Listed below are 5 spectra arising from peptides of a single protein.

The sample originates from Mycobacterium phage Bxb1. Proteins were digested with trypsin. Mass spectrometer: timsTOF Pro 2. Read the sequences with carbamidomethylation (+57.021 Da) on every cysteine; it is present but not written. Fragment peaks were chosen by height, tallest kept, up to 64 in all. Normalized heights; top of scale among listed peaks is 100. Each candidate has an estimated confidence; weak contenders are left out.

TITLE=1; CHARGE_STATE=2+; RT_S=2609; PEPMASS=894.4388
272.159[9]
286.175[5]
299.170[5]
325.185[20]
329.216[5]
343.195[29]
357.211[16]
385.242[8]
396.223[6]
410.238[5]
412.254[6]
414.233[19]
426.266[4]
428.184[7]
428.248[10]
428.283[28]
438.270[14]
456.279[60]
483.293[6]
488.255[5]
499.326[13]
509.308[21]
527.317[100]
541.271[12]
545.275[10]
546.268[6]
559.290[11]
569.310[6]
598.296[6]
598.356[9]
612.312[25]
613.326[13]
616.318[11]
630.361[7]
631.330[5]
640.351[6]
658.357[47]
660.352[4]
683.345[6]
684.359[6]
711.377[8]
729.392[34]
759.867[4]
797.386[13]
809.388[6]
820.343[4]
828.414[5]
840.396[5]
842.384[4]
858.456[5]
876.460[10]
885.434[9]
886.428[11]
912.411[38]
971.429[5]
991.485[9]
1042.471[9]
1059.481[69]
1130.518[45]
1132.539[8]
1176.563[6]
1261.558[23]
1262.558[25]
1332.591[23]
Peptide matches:
- VATAIAMAFDNAALHGTN - very high, 99%
Fragment ions:
- 428.18: y4
- 541.27: y5
- 612.31: y6
- 683.35: y7
- 797.39: y8
- 912.41: y9
- 1059.48: y10
- 1130.52: y11
- 1261.56: y12
- 1332.59: y13
- 809.39: y16 2+
- 272.16: b3
- 343.20: b4
- 456.28: b5
- 527.32: b6
- 658.36: b7
- 729.39: b8
- 876.46: b9
- 991.49: b10
- 1176.56: b12
- 828.41: b17 2+
- 325.19: b4-H2O
- 438.27: b5-H2O
- 509.31: b6-H2O
- 640.35: b7-H2O
- 711.38: b8-H2O
- 858.46: b9-H2O
- 428.28: a5
- 630.36: a7
- 885.43: precursor-H2O 2+
- 286.18: int(TAI)
- 357.21: int(ATAI)
- 1262.56: y12 isotope

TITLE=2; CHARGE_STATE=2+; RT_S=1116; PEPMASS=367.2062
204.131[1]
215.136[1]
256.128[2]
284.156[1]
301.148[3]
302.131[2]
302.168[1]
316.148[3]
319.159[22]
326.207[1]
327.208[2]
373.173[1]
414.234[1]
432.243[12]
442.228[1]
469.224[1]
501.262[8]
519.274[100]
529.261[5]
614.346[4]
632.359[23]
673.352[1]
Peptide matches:
- TLSLDGK - very high, 99%
Fragment ions:
- 204.13: y2
- 319.16: y3
- 432.24: y4
- 519.27: y5
- 632.36: y6
- 215.14: b2
- 302.17: b3
- 301.15: y3-H2O
- 302.13: y3-NH3
- 414.23: y4-H2O
- 501.26: y5-H2O
- 614.35: y6-H2O
- 284.16: b3-H2O
- 316.15: int(SLD)

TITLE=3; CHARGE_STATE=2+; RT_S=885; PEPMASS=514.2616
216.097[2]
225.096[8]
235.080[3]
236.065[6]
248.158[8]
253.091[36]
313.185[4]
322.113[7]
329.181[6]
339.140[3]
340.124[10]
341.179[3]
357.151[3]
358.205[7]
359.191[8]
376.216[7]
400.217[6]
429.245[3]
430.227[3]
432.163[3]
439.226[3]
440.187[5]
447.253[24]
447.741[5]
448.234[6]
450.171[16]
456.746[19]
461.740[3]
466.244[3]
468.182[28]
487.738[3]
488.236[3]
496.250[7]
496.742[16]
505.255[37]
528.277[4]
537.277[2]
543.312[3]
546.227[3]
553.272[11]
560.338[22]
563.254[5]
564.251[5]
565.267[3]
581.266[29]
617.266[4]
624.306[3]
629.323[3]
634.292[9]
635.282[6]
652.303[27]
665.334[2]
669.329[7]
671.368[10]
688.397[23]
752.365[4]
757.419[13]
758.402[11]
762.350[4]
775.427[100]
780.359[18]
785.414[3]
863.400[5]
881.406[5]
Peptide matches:
- DHSQIAQTK - very high, 99%
Fragment ions:
- 248.16: y2
- 376.22: y3
- 447.25: y4
- 560.34: y5
- 688.40: y6
- 775.43: y7
- 456.75: y8 2+
- 253.09: b2
- 340.12: b3
- 468.18: b4
- 581.27: b5
- 652.30: b6
- 780.36: b7
- 881.41: b8
- 358.21: y3-H2O
- 359.19: y3-NH3
- 429.25: y4-H2O
- 430.23: y4-NH3
- 543.31: y5-NH3
- 671.37: y6-NH3
- 757.42: y7-H2O
- 758.40: y7-NH3
- 447.74: y8-H2O 2+
- 448.23: y8-NH3 2+
- 235.08: b2-H2O
- 322.11: b3-H2O
- 450.17: b4-H2O
- 563.25: b5-H2O
- 634.29: b6-H2O
- 635.28: b6-NH3
- 762.35: b7-H2O
- 863.40: b8-H2O
- 225.10: a2
- 440.19: a4
- 553.27: a5
- 624.31: a6
- 752.37: a7
- 505.26: precursor-H2O 2+
- 216.10: int(SQ)
- 313.19: int(QIA)
- 329.18: int(SQI)
- 400.22: int(SQIA)

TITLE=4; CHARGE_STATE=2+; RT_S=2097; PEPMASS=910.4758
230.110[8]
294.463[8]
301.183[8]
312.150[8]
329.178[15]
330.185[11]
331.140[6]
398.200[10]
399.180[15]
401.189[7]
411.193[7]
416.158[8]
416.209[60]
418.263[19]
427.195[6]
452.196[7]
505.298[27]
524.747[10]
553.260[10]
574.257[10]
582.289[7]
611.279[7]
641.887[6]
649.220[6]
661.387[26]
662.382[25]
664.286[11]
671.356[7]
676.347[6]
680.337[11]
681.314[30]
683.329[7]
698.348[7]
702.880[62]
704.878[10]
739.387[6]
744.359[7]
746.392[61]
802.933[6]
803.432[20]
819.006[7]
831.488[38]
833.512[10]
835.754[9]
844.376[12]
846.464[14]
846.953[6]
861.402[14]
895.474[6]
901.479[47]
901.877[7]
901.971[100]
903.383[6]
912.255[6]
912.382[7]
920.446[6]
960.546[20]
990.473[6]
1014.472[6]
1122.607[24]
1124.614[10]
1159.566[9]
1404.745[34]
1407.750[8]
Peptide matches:
- QSISPNAYQGLGVSGLTK - very high, 99%
Fragment ions:
- 418.26: y4
- 505.30: y5
- 661.39: y7
- 831.49: y9
- 1122.61: y11
- 1404.75: y14
- 702.88: y14 2+
- 746.39: y15 2+
- 802.93: y16 2+
- 846.46: y17 2+
- 329.18: b3
- 416.21: b4
- 698.35: b7
- 861.40: b8
- 1159.57: b11
- 312.15: b3-NH3
- 398.20: b4-H2O
- 399.18: b4-NH3
- 680.34: b7-H2O
- 681.31: b7-NH3
- 844.38: b8-NH3
- 301.18: a3
- 901.48: precursor-H2O 2+
- 901.97: precursor-NH3 2+
- 574.26: int(PNAYQ)

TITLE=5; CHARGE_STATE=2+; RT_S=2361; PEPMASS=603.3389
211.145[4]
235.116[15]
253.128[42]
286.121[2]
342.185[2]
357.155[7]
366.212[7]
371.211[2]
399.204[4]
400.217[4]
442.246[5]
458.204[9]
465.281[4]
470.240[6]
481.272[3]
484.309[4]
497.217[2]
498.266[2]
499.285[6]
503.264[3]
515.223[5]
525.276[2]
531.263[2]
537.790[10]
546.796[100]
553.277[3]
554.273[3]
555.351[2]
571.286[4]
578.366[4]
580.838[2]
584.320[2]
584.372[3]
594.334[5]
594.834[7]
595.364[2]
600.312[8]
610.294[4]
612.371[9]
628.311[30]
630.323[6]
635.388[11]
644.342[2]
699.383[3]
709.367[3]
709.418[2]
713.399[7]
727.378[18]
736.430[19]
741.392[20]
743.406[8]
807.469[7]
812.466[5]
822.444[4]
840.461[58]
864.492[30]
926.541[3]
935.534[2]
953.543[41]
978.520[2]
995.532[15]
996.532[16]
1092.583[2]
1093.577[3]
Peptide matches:
- IPMGATGIVIPH - very high, 99%
Fragment ions:
- 253.13: y2
- 366.21: y3
- 465.28: y4
- 578.37: y5
- 635.39: y6
- 736.43: y7
- 807.47: y8
- 864.49: y9
- 995.53: y10
- 498.27: y10 2+
- 1092.58: y11
- 546.80: y11 2+
- 211.15: b2
- 342.19: b3
- 399.20: b4
- 470.24: b5
- 571.29: b6
- 628.31: b7
- 741.39: b8
- 840.46: b9
- 953.54: b10
- 235.12: y2-H2O
- 537.79: y11-H2O 2+
- 553.28: b6-H2O
- 610.29: b7-H2O
- 822.44: b9-H2O
- 935.53: b10-H2O
- 371.21: a4
- 442.25: a5
- 600.31: a7
- 713.40: a8
- 812.47: a9
- 594.33: precursor-H2O 2+
- 286.12: int(PMG)
- 357.16: int(PMGA)
- 458.20: int(PMGAT)
- 515.22: int(PMGATG)
- 594.83: precursor-H2O 2+ isotope
- 996.53: y10 isotope

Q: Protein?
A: Major capsid protein (14, Q9B0A7).

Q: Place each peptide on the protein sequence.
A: DHSQIAQTK (6-14), IPMGATGIVIPH (47-58), VATAIAMAFDNAALHGTN (117-134), QSISPNAYQGLGVSGLTK (150-167), TLSLDGK (323-329).

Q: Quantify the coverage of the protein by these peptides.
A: Of 397 residues, they cover 64 (16%).